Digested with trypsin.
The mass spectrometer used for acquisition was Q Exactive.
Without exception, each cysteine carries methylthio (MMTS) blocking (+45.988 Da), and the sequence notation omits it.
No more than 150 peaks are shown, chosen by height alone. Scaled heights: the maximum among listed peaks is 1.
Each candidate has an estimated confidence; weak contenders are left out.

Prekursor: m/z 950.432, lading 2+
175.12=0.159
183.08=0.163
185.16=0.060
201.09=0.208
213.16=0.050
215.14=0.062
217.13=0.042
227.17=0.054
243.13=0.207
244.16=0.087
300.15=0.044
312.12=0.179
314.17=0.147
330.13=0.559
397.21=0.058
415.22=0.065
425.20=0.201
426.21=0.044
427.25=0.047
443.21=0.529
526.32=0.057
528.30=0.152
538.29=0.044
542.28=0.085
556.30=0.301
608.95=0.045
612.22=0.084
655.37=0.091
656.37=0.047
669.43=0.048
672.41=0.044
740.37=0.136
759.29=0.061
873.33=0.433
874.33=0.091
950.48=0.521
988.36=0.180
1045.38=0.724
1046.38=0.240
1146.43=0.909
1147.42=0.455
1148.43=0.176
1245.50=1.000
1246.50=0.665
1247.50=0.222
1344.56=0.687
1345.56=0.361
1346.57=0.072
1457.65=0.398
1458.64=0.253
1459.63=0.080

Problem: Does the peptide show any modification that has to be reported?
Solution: No, none to report.

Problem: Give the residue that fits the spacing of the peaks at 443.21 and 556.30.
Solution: Observed 113.09, residue mass 113.08, matched to leucine or isoleucine (L/I).

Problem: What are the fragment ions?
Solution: 175.12 is y1 +R, 612.22 is y6, 759.29 is y7 +F, 873.33 is y8 +N, 988.36 is y9 +D, 1045.38 is y10 +G, 1146.43 is y11 +T, 1245.50 is y12 +V, 1344.56 is y13 +V, 1457.65 is y14 +L, 201.09 is b2 +EA, 330.13 is b3 +E, 443.21 is b4 +I, 556.30 is b5 +L, 655.37 is b6 +V, 183.08 is b2-H2O, 312.12 is b3-H2O, 425.20 is b4-H2O, 538.29 is b5-H2O, 415.22 is a4, 528.30 is a5, 185.16 is int. LV-CO, 213.16 is int. LV, 215.14 is int. EI-CO, 227.17 is int. IL, 243.13 is int. EI, 314.17 is int. AEI, 427.25 is int. AEIL, 426.21 is b4-H2O 13C, 656.37 is b6 13C, 874.33 is y8 13C, 1046.38 is y10 13C, 1147.42 is y11 13C, 1148.43 is y11 13C2, 1246.50 is y12 13C, 1247.50 is y12 13C2, 1345.56 is y13 13C, 1346.57 is y13 13C2

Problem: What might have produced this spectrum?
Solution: EAEILVVTGDNFGCGSSR
Posterior probability: 99%

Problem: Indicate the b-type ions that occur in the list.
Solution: b2, b3, b4, b5 and b6.